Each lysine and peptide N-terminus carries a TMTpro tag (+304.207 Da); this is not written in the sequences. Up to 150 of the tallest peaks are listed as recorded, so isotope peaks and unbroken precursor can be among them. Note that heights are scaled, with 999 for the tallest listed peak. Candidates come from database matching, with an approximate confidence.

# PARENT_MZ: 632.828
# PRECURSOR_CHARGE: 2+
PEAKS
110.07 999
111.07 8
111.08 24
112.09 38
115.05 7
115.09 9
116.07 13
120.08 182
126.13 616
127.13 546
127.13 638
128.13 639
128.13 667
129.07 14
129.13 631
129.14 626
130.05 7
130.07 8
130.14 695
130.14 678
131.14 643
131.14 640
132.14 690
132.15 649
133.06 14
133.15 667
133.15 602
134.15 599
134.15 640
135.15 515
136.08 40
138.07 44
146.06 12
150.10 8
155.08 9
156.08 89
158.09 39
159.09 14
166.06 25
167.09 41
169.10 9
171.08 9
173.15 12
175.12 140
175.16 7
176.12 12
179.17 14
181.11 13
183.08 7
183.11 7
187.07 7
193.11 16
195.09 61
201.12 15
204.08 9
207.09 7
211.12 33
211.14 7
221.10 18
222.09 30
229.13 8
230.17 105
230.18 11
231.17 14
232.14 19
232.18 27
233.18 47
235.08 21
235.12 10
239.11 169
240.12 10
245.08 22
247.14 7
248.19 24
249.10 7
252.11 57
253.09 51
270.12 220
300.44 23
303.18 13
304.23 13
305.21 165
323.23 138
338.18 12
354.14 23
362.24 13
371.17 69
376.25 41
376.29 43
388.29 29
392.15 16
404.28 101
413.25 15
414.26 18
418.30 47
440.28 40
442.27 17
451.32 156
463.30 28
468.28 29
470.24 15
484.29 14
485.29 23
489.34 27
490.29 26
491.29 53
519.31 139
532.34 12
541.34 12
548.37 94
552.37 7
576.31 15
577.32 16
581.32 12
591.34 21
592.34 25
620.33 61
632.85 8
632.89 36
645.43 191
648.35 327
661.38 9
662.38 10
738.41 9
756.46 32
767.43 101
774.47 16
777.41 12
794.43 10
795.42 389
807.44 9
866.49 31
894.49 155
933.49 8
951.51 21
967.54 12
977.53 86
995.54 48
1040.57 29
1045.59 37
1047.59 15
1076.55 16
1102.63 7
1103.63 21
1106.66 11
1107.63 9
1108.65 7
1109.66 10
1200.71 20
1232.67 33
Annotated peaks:
270.12 → y2
371.17 → y3
470.24 → y4
404.28 → b1
519.31 → b2
648.35 → b3
795.42 → b4
894.49 → b5
995.54 → b6
252.11 → y2-18
253.09 → y2-17
354.14 → y3-17
777.41 → b4-18
977.53 → b6-18
376.29 → a1
767.43 → a4
866.49 → a5
967.54 → a6
183.11 → int(VT-18)
201.12 → int(VT)
211.12 → int(TH-28)
221.10 → int(TH-18)
239.11 → int(TH)
245.08 → int(DE)
247.14 → int(FV)
338.18 → int(VTH)
392.15 → int(DEF)
110.07 → Imm-H
120.08 → Imm-F
305.21 → whole tag
126.13 → reporter ion
127.13 → reporter ion
127.13 → reporter ion
128.13 → reporter ion
128.13 → reporter ion
129.13 → reporter ion
129.14 → reporter ion
130.14 → reporter ion
130.14 → reporter ion
131.14 → reporter ion
131.14 → reporter ion
132.14 → reporter ion
132.15 → reporter ion
133.15 → reporter ion
133.15 → reporter ion
134.15 → reporter ion
134.15 → reporter ion
135.15 → reporter ion
111.08 → Imm-H+i
240.12 → int(TH)+i
Call: VDEFVTHN
Estimated probability: 0.99
Runners-up: none close
Modifications: only the fixed ones | Intensity explained: 85% | Termini: one end was not made by the enzyme | Stretches of unproven order: H7-N8

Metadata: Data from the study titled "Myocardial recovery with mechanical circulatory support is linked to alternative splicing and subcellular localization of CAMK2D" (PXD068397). The material is from Homo sapiens. The digestion used trypsin. Instrument = Q Exactive HF-X. Fragment m/z values are singly charged equivalents where a charge could be assigned, and as recorded otherwise.